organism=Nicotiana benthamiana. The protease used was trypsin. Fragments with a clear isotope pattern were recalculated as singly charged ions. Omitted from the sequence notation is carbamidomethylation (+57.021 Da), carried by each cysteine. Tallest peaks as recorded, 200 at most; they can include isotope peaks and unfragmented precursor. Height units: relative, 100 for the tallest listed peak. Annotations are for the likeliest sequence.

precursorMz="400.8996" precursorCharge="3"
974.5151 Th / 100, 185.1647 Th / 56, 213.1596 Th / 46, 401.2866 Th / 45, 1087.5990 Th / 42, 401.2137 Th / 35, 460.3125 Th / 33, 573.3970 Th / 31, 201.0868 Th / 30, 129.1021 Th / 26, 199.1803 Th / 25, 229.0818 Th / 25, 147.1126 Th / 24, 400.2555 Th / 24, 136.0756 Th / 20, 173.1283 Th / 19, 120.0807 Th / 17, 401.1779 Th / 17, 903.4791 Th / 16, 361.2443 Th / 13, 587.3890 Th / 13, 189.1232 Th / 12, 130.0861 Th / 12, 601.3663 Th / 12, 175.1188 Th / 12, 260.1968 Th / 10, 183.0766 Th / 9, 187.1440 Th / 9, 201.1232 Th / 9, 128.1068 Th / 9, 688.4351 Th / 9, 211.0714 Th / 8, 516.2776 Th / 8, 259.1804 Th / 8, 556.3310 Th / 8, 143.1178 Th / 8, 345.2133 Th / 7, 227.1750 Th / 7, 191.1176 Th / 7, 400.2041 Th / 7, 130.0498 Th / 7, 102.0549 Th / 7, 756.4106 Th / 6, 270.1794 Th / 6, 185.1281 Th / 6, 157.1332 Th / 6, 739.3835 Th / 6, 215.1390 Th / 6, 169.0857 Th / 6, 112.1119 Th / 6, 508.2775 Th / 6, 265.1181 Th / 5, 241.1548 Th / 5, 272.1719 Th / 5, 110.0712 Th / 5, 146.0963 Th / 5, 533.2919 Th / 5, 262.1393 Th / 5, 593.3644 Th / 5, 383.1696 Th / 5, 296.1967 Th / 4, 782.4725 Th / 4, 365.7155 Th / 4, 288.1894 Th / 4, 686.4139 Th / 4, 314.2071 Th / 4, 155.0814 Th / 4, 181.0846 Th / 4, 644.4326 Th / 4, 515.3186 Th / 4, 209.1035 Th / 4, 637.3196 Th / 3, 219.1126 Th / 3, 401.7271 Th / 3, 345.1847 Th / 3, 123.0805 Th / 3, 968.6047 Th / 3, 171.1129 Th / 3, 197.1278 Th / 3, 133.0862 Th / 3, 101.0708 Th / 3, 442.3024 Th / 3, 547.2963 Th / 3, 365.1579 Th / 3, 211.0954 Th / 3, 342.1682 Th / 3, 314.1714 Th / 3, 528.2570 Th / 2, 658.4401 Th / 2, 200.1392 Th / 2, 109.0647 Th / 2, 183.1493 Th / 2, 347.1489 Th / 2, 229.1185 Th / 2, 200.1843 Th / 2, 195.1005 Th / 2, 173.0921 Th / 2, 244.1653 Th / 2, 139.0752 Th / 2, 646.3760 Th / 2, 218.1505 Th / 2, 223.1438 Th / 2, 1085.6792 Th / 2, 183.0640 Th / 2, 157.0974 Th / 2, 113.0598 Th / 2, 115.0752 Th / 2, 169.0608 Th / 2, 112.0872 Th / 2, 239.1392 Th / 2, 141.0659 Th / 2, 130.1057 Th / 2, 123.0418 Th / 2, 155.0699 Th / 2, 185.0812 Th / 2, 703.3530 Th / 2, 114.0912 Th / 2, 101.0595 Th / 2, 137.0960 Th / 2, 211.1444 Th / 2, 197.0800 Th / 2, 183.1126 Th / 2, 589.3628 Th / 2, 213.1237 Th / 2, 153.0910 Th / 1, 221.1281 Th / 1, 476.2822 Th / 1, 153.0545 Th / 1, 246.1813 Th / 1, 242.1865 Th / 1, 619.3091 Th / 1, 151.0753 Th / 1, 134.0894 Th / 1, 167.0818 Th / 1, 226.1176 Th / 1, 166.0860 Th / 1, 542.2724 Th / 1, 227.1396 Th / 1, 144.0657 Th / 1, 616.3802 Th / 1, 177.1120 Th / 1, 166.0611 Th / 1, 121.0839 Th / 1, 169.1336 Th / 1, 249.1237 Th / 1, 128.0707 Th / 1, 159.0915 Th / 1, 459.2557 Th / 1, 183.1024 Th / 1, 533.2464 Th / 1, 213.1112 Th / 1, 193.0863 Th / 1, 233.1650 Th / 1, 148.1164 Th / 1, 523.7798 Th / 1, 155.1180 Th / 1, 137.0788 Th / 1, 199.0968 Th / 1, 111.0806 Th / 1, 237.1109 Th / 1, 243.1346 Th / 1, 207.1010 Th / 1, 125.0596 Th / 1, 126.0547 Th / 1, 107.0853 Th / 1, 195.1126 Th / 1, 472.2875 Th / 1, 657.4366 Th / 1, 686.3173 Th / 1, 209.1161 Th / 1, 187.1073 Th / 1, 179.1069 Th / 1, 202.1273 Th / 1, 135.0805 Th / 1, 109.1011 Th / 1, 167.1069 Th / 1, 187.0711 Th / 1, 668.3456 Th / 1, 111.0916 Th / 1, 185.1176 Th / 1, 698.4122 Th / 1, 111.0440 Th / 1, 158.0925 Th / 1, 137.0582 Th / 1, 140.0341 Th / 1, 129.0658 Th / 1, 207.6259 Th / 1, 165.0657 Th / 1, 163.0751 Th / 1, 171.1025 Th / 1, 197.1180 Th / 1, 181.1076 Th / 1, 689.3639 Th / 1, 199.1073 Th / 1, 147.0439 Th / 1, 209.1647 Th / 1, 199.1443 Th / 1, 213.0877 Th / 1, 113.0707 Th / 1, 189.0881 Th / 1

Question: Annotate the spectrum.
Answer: imm. Q at 101.0708 | imm. E at 102.0549 | imm. R-NH3 at 112.0872 | imm. F at 120.0807 | imm. F isotope at 121.0839 | y1-NH3 at 158.0925 | y1 at 175.1188 | a2 at 199.1803 | a2 isotope at 200.1843 | b2-H2O at 209.1647 | b2 at 227.1750 | y2 at 272.1719 | y4 at 556.3310 | y5-NH3 at 668.3456 | y6-NH3 at 739.3835 | y6 at 756.4106 | y7 at 903.4791 | y8 at 974.5151 | y9 at 1087.5990

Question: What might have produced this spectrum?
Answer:
1. LLAFAEQRPR - 95%

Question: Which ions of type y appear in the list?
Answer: y1, y2, y4, y6, y7, y8 and y9.

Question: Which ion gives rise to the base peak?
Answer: m/z 974.5151 is labelled y8, which refers to the last 8 residues (AFAEQRPR), charge 1+.